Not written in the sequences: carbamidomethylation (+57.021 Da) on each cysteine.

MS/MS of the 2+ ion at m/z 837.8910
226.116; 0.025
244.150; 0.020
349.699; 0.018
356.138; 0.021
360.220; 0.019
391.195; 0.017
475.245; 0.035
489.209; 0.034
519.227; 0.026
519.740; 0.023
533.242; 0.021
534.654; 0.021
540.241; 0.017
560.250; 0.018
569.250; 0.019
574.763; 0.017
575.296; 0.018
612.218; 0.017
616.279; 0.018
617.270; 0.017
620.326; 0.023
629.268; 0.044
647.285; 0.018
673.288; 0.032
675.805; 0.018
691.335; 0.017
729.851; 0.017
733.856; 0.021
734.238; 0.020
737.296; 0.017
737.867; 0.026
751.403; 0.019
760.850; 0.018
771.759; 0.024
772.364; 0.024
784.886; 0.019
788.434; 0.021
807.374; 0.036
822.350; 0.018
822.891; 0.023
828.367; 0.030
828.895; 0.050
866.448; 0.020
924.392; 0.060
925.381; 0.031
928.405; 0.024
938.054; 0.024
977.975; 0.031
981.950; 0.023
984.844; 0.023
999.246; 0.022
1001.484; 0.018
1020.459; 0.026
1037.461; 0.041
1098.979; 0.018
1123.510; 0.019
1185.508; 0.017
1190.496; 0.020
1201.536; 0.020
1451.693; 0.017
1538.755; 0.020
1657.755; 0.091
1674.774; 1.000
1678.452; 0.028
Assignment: HSYTASYNIYDVNK (almost certain, 99%)
Theoretical neutral mass: 1673.7686 Da; Precursor error: -0.7 ppm; From protein: Dipeptidyl peptidase 4 (Dpp4, P28843); Observed mass: 1673.767 Da; Residues the ladder does not order: H1-T4, Y7-N8, V12-K14
Fragment annotation: y3 (360.220); y4 (475.245); b4 (489.209); b5 (560.250); b6-H2O (629.268); b6 (647.285); y6 (751.403); y13-NH3^2+ (760.850); parent-H2O^2+ (828.895); b8 (924.392); b9-NH3 (1020.459); b9 (1037.461); parent (1674.774)

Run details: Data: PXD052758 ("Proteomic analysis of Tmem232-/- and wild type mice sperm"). The sample is from Mus musculus. The sample: material: sperm from caudal epididymis; time: 8 weeks old; multiplexed genotypes: Tmem232 knockout and wild type. The peptides come from proteins digested with trypsin. Instrument | timsTOF Pro. Where isotope peaks gave a fragment's charge, it was converted to its singly charged m/z.